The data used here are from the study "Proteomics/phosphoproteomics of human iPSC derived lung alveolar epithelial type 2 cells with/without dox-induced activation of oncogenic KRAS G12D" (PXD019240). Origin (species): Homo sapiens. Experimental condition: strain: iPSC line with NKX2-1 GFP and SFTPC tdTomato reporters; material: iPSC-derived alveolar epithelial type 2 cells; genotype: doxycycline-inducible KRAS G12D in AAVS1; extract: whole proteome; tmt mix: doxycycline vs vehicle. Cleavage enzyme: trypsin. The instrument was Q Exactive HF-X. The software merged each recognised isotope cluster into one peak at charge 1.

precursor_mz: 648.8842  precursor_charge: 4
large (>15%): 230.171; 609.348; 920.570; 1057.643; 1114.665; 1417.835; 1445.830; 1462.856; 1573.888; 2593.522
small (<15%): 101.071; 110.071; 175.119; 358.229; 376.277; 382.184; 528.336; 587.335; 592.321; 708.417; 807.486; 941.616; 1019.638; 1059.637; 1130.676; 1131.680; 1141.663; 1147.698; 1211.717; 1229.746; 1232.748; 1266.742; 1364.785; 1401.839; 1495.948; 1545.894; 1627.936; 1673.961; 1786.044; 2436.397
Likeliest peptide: (+229.16)-QLGGK(+229.16)DGPPHQVLVVPLHSR (prob. 99%)
Modified residues: a TMT 6/10/11-plex tag on the N-terminus and a TMT 6/10/11-plex tag on K5; Elemental formula: C111[13C]8H196N32[15N]2O30; Calculated monoisotopic mass: 2591.5066 Da; Share of listed intensity explained: 79%; Cleavages seen: 12 of 19; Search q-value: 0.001; Source protein: Pre-rRNA-processing protein TSR1 homolog (TSR1, Q2NL82); Position in protein: 74-93; Organism: Homo sapiens; Precursor neutral mass: 2591.508 Da
Peak identities: imm Q at 101.071, imm H at 110.071, y1 at 175.119, cleaved tag at 230.171, b1 at 358.229, y3-NH3 at 382.184, b3 at 528.336, internal GGK(+229.16)D at 587.335, y5-NH3 at 592.321, y5 at 609.348, y6 at 708.417, y7 at 807.486, y8 at 920.570, y9 at 1019.638, b6 at 1057.643, b7 at 1114.665, y10-NH3 at 1130.676, y10 at 1147.698, b8 at 1211.717, y11-H2O at 1266.742, y12-NH3 at 1364.785, a10 at 1417.835, b10 at 1445.830, a11 at 1545.894, b11 at 1573.888, b13 at 1786.044